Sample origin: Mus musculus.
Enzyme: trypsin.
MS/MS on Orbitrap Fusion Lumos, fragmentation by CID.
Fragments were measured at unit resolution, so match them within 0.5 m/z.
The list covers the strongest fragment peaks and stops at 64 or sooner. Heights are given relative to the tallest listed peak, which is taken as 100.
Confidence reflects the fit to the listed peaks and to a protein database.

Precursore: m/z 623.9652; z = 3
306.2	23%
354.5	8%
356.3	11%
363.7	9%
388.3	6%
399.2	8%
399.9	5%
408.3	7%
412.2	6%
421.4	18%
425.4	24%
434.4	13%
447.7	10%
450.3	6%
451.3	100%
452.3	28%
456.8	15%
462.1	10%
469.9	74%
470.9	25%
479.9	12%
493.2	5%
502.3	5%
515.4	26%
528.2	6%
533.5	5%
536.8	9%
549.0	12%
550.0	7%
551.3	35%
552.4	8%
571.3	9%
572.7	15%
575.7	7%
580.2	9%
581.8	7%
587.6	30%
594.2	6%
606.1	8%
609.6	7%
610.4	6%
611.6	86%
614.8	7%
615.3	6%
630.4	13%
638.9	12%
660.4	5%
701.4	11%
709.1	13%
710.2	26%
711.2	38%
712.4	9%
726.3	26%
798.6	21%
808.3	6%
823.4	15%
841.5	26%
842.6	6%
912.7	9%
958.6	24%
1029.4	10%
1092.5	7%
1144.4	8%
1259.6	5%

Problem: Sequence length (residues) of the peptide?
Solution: Number of residues: 10.

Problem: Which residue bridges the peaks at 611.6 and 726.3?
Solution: Spacing 114.7 -> aspartate (D), residue mass 115.0.

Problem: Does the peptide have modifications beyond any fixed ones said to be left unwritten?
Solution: Yes. To report: a TMTpro tag on the N-terminus, carbamidomethylation on C3, carbamidomethylation on C5, carbamidomethylation on C9 and a TMTpro tag on K10.

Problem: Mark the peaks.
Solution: y1 +K(tmtpro) 451.3, y2 +C(cam) 611.6, y2++ 306.2, y3 +D 726.3, y3++ 363.7, y4 +D 841.5, y4++ 421.4, y5++ +A 456.8, y6++ +C(cam) 536.8, y7++ +S 580.2, y8++ +C(cam) 660.4, b2 +(tmtpro)-FV 551.3, b3 +C(cam) 711.2, b4 +S 798.6, b5 +C(cam) 958.6, b5++ 479.9, b6 +A 1029.4, b6++ 515.4, b7 +D 1144.4, b7++ 572.7, b8 +D 1259.6, b8++ 630.4, y4-H2O 823.4, y5-H2O++ 447.7, y7-H2O++ 571.3, b2-H2O 533.5, b9++ or y9++ 710.2, b2 13C 552.4, b3 13C 712.4, y4 13C 842.6

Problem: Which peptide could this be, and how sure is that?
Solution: (tmtpro)-FVC(cam)SC(cam)ADDC(cam)K(tmtpro) (99%)

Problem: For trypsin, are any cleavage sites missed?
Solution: No site was missed.

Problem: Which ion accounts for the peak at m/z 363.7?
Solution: The m/z 363.7 peak is y3++, meaning the last 3 residues (DCK), charge 2+.

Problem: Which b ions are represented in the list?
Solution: b2, b3, b4, b5, b6, b7 and b8.